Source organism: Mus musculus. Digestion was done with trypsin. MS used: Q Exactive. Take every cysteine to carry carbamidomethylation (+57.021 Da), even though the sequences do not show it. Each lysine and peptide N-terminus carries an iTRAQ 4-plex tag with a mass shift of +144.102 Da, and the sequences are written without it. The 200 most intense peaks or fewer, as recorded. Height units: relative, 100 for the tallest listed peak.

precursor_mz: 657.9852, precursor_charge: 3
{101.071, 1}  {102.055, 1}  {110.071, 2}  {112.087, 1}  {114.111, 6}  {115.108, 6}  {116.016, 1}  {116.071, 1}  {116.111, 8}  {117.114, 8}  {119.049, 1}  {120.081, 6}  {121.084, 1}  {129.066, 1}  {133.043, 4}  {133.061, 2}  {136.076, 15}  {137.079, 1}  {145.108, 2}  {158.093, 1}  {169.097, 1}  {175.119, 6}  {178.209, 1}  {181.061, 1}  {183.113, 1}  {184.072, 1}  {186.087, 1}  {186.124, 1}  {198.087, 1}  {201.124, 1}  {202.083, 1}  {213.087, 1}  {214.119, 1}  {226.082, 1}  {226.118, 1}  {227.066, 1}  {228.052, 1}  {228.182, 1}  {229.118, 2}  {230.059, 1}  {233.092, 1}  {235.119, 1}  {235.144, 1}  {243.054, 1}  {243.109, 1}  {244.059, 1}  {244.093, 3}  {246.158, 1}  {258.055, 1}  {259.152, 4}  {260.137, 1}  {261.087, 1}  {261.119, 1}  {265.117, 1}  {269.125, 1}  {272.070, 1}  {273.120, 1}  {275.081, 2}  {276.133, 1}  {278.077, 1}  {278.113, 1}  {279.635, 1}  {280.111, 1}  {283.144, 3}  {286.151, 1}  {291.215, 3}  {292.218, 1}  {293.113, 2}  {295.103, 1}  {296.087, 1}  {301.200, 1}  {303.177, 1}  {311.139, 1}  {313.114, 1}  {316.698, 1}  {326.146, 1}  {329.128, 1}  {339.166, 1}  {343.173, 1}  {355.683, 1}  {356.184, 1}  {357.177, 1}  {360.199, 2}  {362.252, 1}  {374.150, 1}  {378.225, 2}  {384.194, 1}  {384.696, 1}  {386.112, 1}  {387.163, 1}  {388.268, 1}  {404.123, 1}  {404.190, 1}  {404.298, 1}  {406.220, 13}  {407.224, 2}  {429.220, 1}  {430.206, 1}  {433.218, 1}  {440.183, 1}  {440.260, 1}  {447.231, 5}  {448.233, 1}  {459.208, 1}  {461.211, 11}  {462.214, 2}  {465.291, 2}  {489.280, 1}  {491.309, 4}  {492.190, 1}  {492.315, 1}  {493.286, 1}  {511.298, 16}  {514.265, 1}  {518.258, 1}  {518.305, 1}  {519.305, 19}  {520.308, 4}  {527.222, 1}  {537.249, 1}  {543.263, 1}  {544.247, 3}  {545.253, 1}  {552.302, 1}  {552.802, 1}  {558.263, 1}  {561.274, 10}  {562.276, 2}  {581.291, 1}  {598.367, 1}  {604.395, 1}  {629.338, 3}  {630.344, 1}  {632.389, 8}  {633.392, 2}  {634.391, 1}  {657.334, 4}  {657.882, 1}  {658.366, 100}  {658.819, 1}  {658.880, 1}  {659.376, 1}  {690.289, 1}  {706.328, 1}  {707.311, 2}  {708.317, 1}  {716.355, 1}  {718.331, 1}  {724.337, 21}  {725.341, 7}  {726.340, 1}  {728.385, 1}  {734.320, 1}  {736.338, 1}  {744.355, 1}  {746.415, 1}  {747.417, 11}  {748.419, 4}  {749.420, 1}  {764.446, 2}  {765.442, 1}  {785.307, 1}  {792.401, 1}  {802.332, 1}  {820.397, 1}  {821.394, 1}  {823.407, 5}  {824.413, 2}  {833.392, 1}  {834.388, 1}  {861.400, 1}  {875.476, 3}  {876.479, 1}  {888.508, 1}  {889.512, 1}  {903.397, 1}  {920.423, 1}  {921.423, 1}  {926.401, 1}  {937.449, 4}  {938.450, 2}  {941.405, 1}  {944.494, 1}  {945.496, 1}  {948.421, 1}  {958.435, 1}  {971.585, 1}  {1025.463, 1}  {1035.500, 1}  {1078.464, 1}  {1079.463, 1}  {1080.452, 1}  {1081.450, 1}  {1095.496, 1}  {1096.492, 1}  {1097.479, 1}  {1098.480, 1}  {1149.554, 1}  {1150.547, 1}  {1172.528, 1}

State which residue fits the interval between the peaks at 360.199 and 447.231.
The peaks are 87.032 apart, matching serine (S) with residue mass 87.032.

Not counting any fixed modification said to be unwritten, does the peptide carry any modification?
No reportable modification.

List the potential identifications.
NFILDQCNVYNSGQR
Certainty: 0.99
Other possibilities: none in contention

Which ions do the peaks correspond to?
y1 at 175.119 | y2 at 303.177 | y3 at 360.199 | y4 at 447.231 | y5 at 561.274 | y6 at 724.337 | y7 at 823.407 | y8 at 937.449 | y9 at 1097.479 | b1 at 259.152 | b2 at 406.220 | b3 at 519.305 | b4 at 632.389 | b5 at 747.417 | b6 at 875.476 | b7 at 1035.500 | b8 at 1149.554 | y1-NH3 at 158.093 | y2-NH3 at 286.151 | y3-NH3 at 343.173 | y4-H2O at 429.220 | y4-NH3 at 430.206 | y5-H2O at 543.263 | y5-NH3 at 544.247 | y6-H2O at 706.328 | y6-NH3 at 707.311 | y8-NH3 at 920.423 | y9-NH3 at 1080.452 | a2 at 378.225 | a3 at 491.309 | a4 at 604.395 | int. NS-H2O at 184.072 | int. GQ at 186.087 | int. NV-CO at 186.124 | int. LD-CO at 201.124 | int. NS at 202.083 | int. NV at 214.119 | int. LD at 229.118 | int. DQ at 244.093 | int. SGQ at 273.120 | int. CN at 275.081 | int. YN at 278.113 | int. LDQ at 357.177 | int. CNV at 374.150 | int. NSGQ at 387.163 | int. DQC at 404.123 | imm Q at 101.071 | imm R-NH3 at 112.087 | imm F at 120.081 | imm C(cam) at 133.043 | imm Y at 136.076 | whole tag at 145.108 | reporter ion at 114.111 | reporter ion at 115.108 | reporter ion at 116.111 | reporter ion at 117.114 | imm F iso1 at 121.084 | imm Y iso1 at 137.079 | b2 iso1 at 407.224 | y4 iso1 at 448.233 | a3 iso1 at 492.315 | b3 iso1 at 520.308 | y5-NH3 iso1 at 545.253 | y5 iso1 at 562.276 | b4 iso1 at 633.392 | b4 iso2 at 634.391 | y6-NH3 iso1 at 708.317 | y6 iso1 at 725.341 | y6 iso2 at 726.340 | b5 iso1 at 748.419 | b5 iso2 at 749.420 | y7 iso1 at 824.413 | b6 iso1 at 876.479 | y8-NH3 iso1 at 921.423 | y8 iso1 at 938.450 | y9-NH3 iso1 at 1081.450 | y9 iso1 at 1098.480

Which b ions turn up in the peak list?
b1, b2, b3, b4, b5, b6, b7 and b8.

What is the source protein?
Heterogeneous nuclear ribonucleoprotein U-like protein 2 (Hnrnpul2, Q00PI9), residues 530 to 544.

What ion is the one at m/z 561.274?
mz=561.274; ion=y5; description=the last 5 residues (NSGQR), charge 1+

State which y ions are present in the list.
y1, y2, y3, y4, y5, y6, y7, y8 and y9.